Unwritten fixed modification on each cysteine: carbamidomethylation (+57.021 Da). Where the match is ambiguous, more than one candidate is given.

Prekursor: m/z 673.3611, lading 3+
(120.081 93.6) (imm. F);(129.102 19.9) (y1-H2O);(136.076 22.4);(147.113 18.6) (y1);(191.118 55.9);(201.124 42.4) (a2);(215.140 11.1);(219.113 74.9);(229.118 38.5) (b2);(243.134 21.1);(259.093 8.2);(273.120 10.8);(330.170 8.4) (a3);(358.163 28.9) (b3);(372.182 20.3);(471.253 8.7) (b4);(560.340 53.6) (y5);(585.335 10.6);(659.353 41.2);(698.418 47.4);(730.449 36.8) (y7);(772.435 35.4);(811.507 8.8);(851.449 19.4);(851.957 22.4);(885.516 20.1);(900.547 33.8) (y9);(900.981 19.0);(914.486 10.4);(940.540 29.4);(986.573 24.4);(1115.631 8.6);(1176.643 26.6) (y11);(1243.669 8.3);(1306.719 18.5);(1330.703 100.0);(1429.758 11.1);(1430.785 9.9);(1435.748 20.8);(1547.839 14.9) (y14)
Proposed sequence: VEEIIEEFEGLGLPSTKK
Assignment confidence: 0.90
Other possibilities: n/a
Modifications: none
Error: -0.2 ppm
Bonds covered: 8 of 17
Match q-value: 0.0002
Protein: Protein argonaute-2-like (LOC113497680, A0A7E5VYF7)
Residues: 113-130
Species: Trichoplusia ni
Measured neutral mass: 2017.061 Da

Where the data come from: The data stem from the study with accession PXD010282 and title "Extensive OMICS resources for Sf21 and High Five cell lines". Species in the dataset: Spodoptera frugiperda and Trichoplusia ni. The protease here was trypsin. Where isotope peaks gave a fragment's charge, it was converted to its singly charged m/z.